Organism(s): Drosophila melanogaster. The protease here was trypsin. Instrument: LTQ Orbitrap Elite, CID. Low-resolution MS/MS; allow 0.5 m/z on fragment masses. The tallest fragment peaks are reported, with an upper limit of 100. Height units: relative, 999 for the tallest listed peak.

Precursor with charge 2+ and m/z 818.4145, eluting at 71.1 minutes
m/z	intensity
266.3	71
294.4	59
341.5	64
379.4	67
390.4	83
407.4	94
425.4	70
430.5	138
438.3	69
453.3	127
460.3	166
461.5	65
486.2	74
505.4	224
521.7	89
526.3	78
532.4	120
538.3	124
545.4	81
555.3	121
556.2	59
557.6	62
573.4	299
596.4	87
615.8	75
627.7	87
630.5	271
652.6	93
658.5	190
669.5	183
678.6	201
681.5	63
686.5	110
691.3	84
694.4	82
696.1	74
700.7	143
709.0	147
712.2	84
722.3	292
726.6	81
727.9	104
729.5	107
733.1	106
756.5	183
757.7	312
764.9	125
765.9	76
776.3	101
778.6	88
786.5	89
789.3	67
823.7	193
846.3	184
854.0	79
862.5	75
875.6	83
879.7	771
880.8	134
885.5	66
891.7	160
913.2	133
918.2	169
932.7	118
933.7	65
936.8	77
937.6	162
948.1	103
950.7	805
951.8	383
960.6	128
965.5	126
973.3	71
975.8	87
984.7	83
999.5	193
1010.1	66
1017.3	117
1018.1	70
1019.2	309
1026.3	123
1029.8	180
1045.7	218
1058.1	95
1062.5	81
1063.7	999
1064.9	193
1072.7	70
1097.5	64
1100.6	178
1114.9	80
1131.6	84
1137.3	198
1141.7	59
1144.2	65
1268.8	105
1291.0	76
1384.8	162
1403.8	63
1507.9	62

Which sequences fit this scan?
DTENIIANLM[+15.9949]GTLSK
Match confidence: 99%
Alternatives: none

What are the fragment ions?
430.5 → y(4)-H2O
460.3 → b(4)
461.5 → b(4) M+1
505.4 → y(5)
545.4 → a(5)
555.3 → b(5)-H2O
556.2 → b(5)-H2O M+1
573.4 → b(5)
652.6 → y(6)
658.5 → a(6)
669.5 → b(6)-NH3
686.5 → b(6)
757.7 → b(7)
862.5 → y(8)-NH3
879.7 → y(8)
880.8 → y(8) M+1
932.7 → y(9)-H2O
950.7 → y(9)
951.8 → y(9) M+1
984.7 → b(9)
1045.7 → y(10)-H2O
1063.7 → y(10)
1064.9 → y(10) M+1
1131.6 → b(10)
1291.0 → y(12)
1384.8 → b(13)-H2O